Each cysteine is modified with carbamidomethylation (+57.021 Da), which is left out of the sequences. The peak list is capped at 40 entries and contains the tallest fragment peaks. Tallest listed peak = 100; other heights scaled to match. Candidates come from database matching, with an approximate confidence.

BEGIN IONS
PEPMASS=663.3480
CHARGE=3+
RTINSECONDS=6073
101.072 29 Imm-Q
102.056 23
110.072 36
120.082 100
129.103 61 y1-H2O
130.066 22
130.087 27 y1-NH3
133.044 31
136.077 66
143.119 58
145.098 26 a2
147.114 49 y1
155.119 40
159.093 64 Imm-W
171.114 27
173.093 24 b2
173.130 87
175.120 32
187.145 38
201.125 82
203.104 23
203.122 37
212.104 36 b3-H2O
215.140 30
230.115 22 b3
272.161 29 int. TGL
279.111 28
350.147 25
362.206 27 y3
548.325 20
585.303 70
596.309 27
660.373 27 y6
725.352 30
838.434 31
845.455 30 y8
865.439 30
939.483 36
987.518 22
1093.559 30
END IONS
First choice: ATGLTLTQGWNNANALNTK - good
PTMs: none | Molecular formula: C85H138N26O29 | Precursor mass error: +5.0 ppm | Intensity explained: 29% | Bonds covered: 6 of 18 | Protein's organism: Candida albicans | Neutral mass: 1987.022 Da | Residues the ladder does not order: A1-T2, L4-N11, N12-A13, N14-L16, N17-T18

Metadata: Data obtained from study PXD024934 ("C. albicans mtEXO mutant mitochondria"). The origin of the sample is Candida albicans. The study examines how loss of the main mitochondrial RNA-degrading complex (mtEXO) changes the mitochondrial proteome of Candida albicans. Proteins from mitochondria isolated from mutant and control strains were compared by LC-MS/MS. Conditions of this sample: material: isolated mitochondria; extract: FASP trypsin digest. The digesting enzyme was trypsin. Acquisition: HCD on LTQ Orbitrap Elite.